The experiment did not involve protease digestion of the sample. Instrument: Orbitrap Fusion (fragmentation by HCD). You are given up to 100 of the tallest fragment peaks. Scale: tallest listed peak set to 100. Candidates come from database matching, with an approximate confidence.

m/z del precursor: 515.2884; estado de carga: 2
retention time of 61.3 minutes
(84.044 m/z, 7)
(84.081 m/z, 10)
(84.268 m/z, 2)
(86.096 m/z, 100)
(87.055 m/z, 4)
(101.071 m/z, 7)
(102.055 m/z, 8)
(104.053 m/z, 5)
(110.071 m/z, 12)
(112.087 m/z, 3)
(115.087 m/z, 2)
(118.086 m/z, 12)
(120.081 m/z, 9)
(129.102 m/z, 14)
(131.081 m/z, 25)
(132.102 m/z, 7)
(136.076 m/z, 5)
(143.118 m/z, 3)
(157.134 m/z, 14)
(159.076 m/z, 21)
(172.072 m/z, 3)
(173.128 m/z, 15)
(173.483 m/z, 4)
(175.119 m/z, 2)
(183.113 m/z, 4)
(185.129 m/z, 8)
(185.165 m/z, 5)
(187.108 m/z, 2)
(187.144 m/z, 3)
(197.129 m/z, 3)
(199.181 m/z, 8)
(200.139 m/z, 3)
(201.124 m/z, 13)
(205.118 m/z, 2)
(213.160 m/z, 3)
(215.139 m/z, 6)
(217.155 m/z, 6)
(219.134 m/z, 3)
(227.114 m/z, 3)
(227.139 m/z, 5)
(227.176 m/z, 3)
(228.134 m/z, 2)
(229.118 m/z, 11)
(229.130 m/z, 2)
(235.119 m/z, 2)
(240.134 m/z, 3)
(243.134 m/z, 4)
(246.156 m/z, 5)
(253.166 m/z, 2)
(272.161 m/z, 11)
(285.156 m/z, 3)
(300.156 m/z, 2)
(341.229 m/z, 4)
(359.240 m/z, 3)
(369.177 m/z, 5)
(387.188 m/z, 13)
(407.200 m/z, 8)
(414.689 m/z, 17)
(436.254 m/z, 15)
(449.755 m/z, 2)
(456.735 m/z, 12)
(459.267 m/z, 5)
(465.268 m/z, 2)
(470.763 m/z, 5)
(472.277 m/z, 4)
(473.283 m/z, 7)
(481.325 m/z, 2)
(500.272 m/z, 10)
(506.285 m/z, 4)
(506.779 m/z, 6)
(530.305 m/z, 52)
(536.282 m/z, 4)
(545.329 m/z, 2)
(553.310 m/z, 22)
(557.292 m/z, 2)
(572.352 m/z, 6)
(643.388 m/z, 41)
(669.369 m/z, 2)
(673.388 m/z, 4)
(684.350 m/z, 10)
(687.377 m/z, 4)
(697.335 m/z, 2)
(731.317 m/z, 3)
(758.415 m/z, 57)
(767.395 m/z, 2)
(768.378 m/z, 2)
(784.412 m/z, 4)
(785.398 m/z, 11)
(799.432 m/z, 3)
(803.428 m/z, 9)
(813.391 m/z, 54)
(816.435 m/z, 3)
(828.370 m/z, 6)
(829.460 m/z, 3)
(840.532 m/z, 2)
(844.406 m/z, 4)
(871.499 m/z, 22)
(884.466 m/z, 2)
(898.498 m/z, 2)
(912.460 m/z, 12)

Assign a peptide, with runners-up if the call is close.
  SALDLGNIRA (confidence 99%)

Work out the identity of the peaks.
86.10 (immonium L/I), 87.06 (immonium N), 112.09 (immonium R-NH3), 131.08 (a2), 157.13 (internal-AL-CO), 159.08 (b2), 172.07 (internal-GN), 185.13 (internal-AL), 200.14 (internal-NI-CO), 201.12 (internal-LD-CO), 228.13 (internal-NI), 229.12 (internal-LD), 229.13 (y2-NH3), 246.16 (y2), 272.16 (b3), 285.16 (internal-LGN), 300.16 (internal-ALD), 341.23 (y3-H2O), 359.24 (y3), 369.18 (b4-H2O), 387.19 (b4), 436.25 (y8²⁺), 470.76 (b9²⁺), 472.28 (a5), 473.28 (y4), 500.27 (b5), 506.29 (parent-H2O²⁺), 506.78 (parent-NH3²⁺), 530.31 (y5), 557.29 (b6), 643.39 (y6), 758.42 (y7), 767.40 (b8-NH3), 784.41 (b8), 871.50 (y8)